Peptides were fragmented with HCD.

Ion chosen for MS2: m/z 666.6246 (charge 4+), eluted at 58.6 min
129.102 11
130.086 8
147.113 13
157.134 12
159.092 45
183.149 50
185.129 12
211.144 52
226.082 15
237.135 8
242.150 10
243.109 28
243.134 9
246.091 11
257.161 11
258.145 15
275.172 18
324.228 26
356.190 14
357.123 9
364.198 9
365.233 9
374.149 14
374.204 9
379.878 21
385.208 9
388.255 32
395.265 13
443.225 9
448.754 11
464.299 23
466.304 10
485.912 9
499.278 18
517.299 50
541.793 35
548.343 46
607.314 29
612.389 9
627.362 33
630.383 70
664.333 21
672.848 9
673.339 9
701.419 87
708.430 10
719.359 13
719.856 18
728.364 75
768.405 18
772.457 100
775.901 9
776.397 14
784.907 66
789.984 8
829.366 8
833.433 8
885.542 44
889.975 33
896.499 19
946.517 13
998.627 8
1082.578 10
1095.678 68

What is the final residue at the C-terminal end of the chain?
Lysine, i.e. K.

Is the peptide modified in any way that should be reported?
No modifications to list.

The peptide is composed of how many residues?
Peptide length = 23 residues.

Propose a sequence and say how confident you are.
KHVVYPTAWMNQLPLLAAIEIQK
Certainty: 99%

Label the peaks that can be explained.
147.113  y1
275.172  y2
388.255  y3
517.299  y4
630.383  y5
701.419  y6
772.457  y7
885.542  y8
998.627  y9
1095.678  y10
548.343  y10²⁺
365.233  b3
464.299  b4
627.362  b5
896.499  b8
448.754  b8²⁺
1082.578  b9
541.793  b9²⁺
607.314  b10²⁺
664.333  b11²⁺
443.225  b11³⁺
728.364  b12²⁺
485.912  b12³⁺
784.907  b13²⁺
833.433  b14²⁺
889.975  b15²⁺
946.517  b16²⁺
129.102  y1-H2O
130.086  y1-NH3
257.161  y2-H2O
258.145  y2-NH3
719.359  b12-H2O²⁺
719.856  b12-NH3²⁺
775.901  b13-H2O²⁺
776.397  b13-NH3²⁺
157.134  LA-CO internal
183.149  LP-CO internal
185.129  LA internal
211.144  LP internal
237.135  HV internal
242.150  QL internal
243.109  NQ internal
243.134  IE internal
246.091  MN internal
324.228  LPL internal
374.149  MNQ internal
385.208  AAIE internal
395.265  PLLA internal
466.304  PLLAA internal
159.092  W immonium

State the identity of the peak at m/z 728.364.
The signal at m/z 728.364 is annotated b12²⁺: the first 12 residues (KHVVYPTAWMNQ), charge 2+.

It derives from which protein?
Biotinidase (BTD, P43251), residues 264 to 286.

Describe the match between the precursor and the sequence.
Using the theoretical m/z of 666.6240, one obtains an error of +0.9 ppm.

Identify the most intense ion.
m/z 772.457 = y7; the last 7 residues (AAIEIQK), charge 1+.